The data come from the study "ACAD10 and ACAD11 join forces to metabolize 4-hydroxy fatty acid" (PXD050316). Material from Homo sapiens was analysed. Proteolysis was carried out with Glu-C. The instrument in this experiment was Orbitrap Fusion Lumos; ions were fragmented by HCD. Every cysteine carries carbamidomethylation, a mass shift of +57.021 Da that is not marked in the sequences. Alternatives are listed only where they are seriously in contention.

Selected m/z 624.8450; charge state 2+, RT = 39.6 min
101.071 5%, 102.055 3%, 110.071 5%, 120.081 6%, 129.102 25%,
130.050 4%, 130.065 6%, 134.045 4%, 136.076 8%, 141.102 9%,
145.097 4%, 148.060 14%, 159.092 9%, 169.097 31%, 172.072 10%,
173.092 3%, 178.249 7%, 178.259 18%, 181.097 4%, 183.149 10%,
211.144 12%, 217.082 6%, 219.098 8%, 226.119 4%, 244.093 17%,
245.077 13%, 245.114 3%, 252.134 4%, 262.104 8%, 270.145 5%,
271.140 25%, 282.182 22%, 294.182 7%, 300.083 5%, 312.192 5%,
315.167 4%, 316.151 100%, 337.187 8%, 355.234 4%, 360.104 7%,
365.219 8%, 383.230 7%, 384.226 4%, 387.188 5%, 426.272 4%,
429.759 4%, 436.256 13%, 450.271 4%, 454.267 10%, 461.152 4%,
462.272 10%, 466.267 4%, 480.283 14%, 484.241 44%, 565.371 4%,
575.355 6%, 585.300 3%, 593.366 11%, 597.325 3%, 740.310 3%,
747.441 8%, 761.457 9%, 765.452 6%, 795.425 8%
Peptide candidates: {"TAPLAPTIPAPAE": 0.99}
Molecular formula: C57H93N13O18 | Calculated mass: 1247.6762 Da | Error: -0.6 ppm | Explained intensity: 51% | Bond coverage: 10 of 12 | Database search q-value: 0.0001 | Protein: Histone H1.3 (H1-3, P16402) | Position in protein: 4-16 | Taxon: Homo sapiens | Observed mass: 1247.675 Da
Fragment assignments: y3 = 316.151; y5 = 484.241; int APL = 282.182; int PLAPT = 480.283; y1 = 148.060; b5-H2O = 436.256; int PLAPTI = 593.366; b5 = 454.267; b4-H2O = 365.219; y8 = 795.425; y2 = 219.098; b8-H2O = 747.441; int PAPA = 337.187; b4 = 383.230; int PTI-H2O = 294.182; b8 = 765.452; b3 = 270.145; int PTI = 312.192; y4 = 387.188; y1-H2O = 130.050; b3-H2O = 252.134; a5 = 426.272; a2 = 145.097; a4 = 355.234; b2 = 173.092; y6 = 597.325; imm(E) = 102.055